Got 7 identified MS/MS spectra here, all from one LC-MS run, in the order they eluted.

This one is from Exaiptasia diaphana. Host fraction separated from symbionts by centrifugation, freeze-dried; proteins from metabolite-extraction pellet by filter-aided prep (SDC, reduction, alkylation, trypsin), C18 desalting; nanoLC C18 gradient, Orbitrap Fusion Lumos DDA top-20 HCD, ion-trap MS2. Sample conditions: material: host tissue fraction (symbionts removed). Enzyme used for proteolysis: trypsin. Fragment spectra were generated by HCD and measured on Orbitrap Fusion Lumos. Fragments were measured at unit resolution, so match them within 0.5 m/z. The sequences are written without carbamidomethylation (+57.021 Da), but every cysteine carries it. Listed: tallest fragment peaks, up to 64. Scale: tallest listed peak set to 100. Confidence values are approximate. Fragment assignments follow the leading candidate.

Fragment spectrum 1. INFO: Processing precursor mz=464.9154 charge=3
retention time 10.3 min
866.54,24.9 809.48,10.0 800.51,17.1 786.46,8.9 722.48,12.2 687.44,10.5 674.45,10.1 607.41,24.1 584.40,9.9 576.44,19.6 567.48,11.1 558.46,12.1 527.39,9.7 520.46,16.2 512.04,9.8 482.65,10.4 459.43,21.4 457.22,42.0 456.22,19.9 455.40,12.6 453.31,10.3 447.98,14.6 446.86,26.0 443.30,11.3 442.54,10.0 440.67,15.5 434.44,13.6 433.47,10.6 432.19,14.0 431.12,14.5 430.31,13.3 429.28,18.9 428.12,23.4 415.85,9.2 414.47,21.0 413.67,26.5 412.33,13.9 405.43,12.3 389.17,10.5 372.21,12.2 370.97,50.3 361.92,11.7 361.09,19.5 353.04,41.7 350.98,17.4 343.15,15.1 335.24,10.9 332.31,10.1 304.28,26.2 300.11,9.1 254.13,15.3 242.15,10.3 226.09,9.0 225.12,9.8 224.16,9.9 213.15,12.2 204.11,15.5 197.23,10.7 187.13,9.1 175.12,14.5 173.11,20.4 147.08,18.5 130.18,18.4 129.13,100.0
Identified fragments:
* 147.08 = y(1) +K
* 335.24 = y(3) +TS
* 520.46 = y(5) +GK
* 607.41 = y(6) +S
* 722.48 = y(7) +D
* 809.48 = y(8) +S
* 405.43 = y(8)++
* 866.54 = y(9) +G
* 512.04 = y(11)++ +GV
* 576.44 = y(12)++ +E
* 242.15 = b(2) +KI
* 370.97 = b(3) +E
* 527.39 = b(5) +GV
* 584.40 = b(6) +G
* 786.46 = b(8) +SD
* 129.13 = y(1)-H2O
* 224.16 = b(2)-H2O
* 457.22 = b(10)-H2O++ or b(10)-NH3++
Top candidate: KIEGVGSDSGKTSK
Probability: 0.99
PTMs: none
Intensity explained: 36%
Bonds covered: 9 of 13

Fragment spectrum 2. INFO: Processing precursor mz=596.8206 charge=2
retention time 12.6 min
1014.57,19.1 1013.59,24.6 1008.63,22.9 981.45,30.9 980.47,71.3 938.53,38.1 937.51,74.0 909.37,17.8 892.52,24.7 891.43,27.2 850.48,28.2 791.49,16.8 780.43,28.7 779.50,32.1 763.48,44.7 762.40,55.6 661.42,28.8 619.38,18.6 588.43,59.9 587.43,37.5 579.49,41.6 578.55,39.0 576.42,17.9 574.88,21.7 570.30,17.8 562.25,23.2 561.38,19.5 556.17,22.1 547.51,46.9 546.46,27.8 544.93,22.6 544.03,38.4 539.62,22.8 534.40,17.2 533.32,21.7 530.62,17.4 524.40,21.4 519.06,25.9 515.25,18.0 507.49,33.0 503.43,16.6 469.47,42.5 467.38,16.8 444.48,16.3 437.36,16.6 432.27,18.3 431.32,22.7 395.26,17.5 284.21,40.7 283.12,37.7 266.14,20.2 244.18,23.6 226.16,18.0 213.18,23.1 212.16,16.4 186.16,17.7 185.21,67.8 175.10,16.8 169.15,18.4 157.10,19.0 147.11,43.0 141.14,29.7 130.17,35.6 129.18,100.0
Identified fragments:
* 147.11 = y(1) +K
* 619.38 = y(6)
* 779.50 = y(7) +C
* 850.48 = y(8) +A
* 937.51 = y(9) +S
* 469.47 = y(9)++
* 519.06 = y(10)++ +V
* 547.51 = y(11)++ +G
* 157.10 = b(2) +VG
* 661.42 = b(7)
* 129.18 = a(2)
* 938.53 = y(9) isotope
Top candidate: VGVSACSGVTKK
Probability: 0.99
PTMs: only the fixed ones
Intensity explained: 26%
Bonds covered: 8 of 11

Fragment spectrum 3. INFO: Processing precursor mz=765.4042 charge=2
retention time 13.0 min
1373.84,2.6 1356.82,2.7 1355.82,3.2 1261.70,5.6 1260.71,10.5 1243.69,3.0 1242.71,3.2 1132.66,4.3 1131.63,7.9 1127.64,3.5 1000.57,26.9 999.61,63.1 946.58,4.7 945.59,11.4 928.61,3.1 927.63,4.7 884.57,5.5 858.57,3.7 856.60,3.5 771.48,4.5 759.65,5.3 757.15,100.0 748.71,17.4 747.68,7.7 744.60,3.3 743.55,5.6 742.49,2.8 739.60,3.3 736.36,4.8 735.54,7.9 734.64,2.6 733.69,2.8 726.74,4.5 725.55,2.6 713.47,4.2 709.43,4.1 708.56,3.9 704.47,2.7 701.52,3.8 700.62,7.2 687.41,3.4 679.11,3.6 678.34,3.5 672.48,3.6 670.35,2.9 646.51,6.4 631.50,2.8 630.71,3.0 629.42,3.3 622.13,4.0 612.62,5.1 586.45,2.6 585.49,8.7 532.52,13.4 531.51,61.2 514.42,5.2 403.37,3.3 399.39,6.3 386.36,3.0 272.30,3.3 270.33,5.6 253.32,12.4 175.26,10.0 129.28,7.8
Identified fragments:
* 175.26 = y(1) +R
* 403.37 = y(3) +NN
* 531.51 = y(4) +K
* 646.51 = y(5) +D
* 759.65 = y(6) +I
* 858.57 = y(7) +V
* 945.59 = y(8) +S
* 1131.63 = y(10) +GE
* 1260.71 = y(11) +E
* 270.33 = b(2) +IR
* 399.39 = b(3) +E
* 585.49 = b(5) +GE
* 672.48 = b(6) +S
* 771.48 = b(7) +V
* 884.57 = b(8) +I
* 999.61 = b(9) +D
* 1127.64 = b(10) +K
* 1355.82 = b(12) +NN
* 272.30 = y(2)-NH3
* 514.42 = y(4)-NH3
* 629.42 = y(5)-NH3
* 742.49 = y(6)-NH3
* 927.63 = y(8)-H2O
* 1242.71 = y(11)-H2O
* 253.32 = b(2)-NH3
* 743.55 = a(7)
* 856.60 = a(8)
* 532.52 = y(4) isotope
* 586.45 = b(5) isotope
* 946.58 = y(8) isotope
* 1000.57 = b(9) isotope
* 1132.66 = y(10) isotope
* 1261.70 = y(11) isotope
* 1356.82 = b(12) isotope
Top candidate: IREGESVIDKNNR
Probability: 0.99
PTMs: none
Intensity explained: 59%
Bonds covered: 9 of 12

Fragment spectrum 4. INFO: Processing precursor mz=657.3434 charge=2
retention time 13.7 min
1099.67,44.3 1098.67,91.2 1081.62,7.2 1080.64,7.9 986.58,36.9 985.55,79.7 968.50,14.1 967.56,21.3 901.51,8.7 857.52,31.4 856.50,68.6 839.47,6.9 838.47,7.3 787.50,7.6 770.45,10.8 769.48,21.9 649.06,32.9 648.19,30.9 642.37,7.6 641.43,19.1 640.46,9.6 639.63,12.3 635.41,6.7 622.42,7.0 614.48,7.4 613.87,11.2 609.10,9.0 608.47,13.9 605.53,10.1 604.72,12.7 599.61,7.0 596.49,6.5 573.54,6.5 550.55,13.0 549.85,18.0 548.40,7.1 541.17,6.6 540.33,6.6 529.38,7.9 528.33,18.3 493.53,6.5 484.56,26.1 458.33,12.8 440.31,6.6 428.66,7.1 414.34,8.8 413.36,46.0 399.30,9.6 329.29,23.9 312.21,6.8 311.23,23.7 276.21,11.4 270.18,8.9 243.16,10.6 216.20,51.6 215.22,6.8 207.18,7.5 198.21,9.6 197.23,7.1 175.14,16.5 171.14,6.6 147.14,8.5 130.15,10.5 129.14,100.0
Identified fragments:
* 175.14 = y(1) +R
* 276.21 = y(2) +T
* 413.36 = y(3) +H
* 528.33 = y(4) +D
* 641.43 = y(5) +L
* 769.48 = y(6) +Q
* 856.50 = y(7) +S
* 985.55 = y(8) +E
* 493.53 = y(8)++
* 1098.67 = y(9) +L
* 549.85 = y(9)++
* 613.87 = y(10)++ +K
* 216.20 = b(2) +SK
* 329.29 = b(3) +L
* 458.33 = b(4) +E
* 901.51 = b(8)
* 838.47 = y(7)-H2O
* 967.56 = y(8)-H2O
* 1080.64 = y(9)-H2O
* 198.21 = b(2)-H2O
* 311.23 = b(3)-H2O
* 440.31 = b(4)-H2O
* 648.19 = prec-H2O++
* 414.34 = y(3) isotope
* 529.38 = y(4) isotope
* 642.37 = y(5) isotope
* 770.45 = y(6) isotope
* 857.52 = y(7) isotope
* 986.58 = y(8) isotope
* 1099.67 = y(9) isotope
Top candidate: SKLESQLDHTR
Probability: 0.99
PTMs: none
Intensity explained: 64%
Bonds covered: 10 of 10

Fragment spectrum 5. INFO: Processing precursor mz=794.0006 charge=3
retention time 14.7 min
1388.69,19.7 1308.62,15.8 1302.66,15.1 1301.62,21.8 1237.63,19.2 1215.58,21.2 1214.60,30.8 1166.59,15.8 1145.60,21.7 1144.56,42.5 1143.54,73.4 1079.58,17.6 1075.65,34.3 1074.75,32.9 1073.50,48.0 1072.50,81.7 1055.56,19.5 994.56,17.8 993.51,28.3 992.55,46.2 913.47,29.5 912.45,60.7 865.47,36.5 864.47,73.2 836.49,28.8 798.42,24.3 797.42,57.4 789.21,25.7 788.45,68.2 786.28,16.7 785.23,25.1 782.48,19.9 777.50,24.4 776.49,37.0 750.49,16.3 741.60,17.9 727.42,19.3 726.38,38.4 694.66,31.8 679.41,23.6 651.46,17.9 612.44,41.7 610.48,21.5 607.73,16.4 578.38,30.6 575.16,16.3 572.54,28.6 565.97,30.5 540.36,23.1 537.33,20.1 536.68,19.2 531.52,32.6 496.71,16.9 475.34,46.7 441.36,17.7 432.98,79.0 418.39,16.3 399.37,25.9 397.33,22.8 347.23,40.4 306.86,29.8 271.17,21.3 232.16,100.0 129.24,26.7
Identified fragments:
* 232.16 = y(2) +GR
* 347.23 = y(3) +D
* 475.34 = y(4) +Q
* 612.44 = y(5) +H
* 306.86 = y(5)++
* 726.38 = y(6) +N
* 797.42 = y(7) +A
* 399.37 = y(7)++
* 912.45 = y(8) +D
* 1072.50 = y(9) +C
* 1143.54 = y(10) +A
* 572.54 = y(10)++
* 1214.60 = y(11) +A
* 607.73 = y(11)++
* 1301.62 = y(12) +S
* 651.46 = y(12)++
* 1388.69 = y(13) +S
* 694.66 = y(13)++
* 271.17 = b(2) +NR
* 418.39 = b(3) +F
* 578.38 = b(4) +C
* 679.41 = b(5) +T
* 397.33 = b(6)++ +N
* 864.47 = b(7) +A
* 432.98 = b(7)++
* 992.55 = b(8) +Q
* 496.71 = b(8)++
* 1079.58 = b(9) +S
* 540.36 = b(9)++
* 1166.59 = b(10) +S
* 1237.63 = b(11) +A
* 1308.62 = b(12) +A
* 610.48 = b(11)-H2O++
* 836.49 = a(7)
* 1055.56 = y(19)++ or y(9)-NH3
* 788.45 = prec-H2O+++
* 727.42 = y(6) isotope
* 798.42 = y(7) isotope
* 865.47 = b(7) isotope
* 913.47 = y(8) isotope
* 993.51 = b(8) isotope
* 1073.50 = y(9) isotope
* 1144.56 = y(10) isotope
* 1215.58 = y(11) isotope
* 1302.66 = y(12) isotope
Top candidate: NRFCTNAQSSAACDANHQDGR
Probability: 0.99
PTMs: only the fixed ones
Intensity explained: 78%
Bonds covered: 18 of 20

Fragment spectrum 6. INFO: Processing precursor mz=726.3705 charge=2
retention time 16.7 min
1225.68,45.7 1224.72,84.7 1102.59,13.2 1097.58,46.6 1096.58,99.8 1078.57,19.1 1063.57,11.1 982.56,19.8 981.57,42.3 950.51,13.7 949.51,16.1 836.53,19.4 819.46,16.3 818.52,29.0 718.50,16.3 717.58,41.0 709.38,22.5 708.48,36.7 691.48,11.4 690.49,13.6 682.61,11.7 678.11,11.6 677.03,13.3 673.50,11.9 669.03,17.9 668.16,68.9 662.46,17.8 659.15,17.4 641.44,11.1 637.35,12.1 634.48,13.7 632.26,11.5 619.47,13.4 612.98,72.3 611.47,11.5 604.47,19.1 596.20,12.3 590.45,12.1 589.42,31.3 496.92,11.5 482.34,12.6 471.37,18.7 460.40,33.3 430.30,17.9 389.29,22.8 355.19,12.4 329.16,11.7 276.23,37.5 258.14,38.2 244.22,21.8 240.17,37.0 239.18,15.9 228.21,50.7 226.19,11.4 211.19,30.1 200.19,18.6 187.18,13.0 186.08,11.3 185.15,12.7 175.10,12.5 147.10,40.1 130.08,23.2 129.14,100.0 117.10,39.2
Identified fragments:
* 147.10 = y(1) +K
* 276.23 = y(2) +E
* 389.29 = y(3) +I
* 460.40 = y(4) +A
* 589.42 = y(5) +E
* 818.52 = y(7) +TQ
* 981.57 = y(8) +Y
* 1096.58 = y(9) +D
* 1224.72 = y(10) +K
* 612.98 = y(10)++
* 677.03 = y(11)++ +Q
* 228.21 = b(2) +VQ
* 471.37 = b(4) +KD
* 634.48 = b(5) +Y
* 496.92 = b(8)++ +TQE
* 1063.57 = b(9) +A
* 129.14 = y(1)-H2O
* 1078.57 = y(9)-H2O
* 211.19 = b(2)-NH3
* 200.19 = a(2)
* 590.45 = y(5) isotope
* 819.46 = y(7) isotope
* 982.56 = y(8) isotope
* 1097.58 = y(9) isotope
* 1225.68 = y(10) isotope
Top candidate: VQKDYTQEAIEK
Probability: 0.99
PTMs: none
Intensity explained: 55%
Bonds covered: 10 of 11

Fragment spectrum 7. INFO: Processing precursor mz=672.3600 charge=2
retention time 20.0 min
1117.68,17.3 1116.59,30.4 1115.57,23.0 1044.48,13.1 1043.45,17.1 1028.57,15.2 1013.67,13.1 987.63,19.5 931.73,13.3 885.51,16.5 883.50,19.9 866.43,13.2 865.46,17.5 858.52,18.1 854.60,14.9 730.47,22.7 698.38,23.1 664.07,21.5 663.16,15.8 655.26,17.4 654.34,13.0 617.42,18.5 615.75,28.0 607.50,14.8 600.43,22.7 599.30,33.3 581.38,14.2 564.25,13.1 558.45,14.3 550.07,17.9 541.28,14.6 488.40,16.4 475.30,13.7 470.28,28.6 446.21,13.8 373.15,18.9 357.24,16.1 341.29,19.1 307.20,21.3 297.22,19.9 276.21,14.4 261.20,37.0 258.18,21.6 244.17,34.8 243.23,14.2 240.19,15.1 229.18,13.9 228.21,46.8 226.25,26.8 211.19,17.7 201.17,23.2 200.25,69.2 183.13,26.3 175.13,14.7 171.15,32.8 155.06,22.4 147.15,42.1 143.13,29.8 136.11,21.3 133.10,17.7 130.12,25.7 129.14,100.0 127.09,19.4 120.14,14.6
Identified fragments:
* 147.15 = y(1) +K
* 261.20 = y(2) +N
* 617.42 = y(5) +NLE
* 730.47 = y(6) +I
* 858.52 = y(7) +K
* 987.63 = y(8) +E
* 1116.59 = y(9) +E
* 228.21 = b(2) +LN
* 357.24 = b(3) +E
* 599.30 = b(10)++
* 129.14 = y(1)-H2O
* 243.23 = y(2)-H2O
* 244.17 = y(2)-NH3
* 211.19 = b(2)-NH3
* 200.25 = a(2)
* 1117.68 = y(9) isotope
Top candidate: LNEEKINLENK
Probability: 0.99
PTMs: none
Intensity explained: 37%
Bonds covered: 7 of 10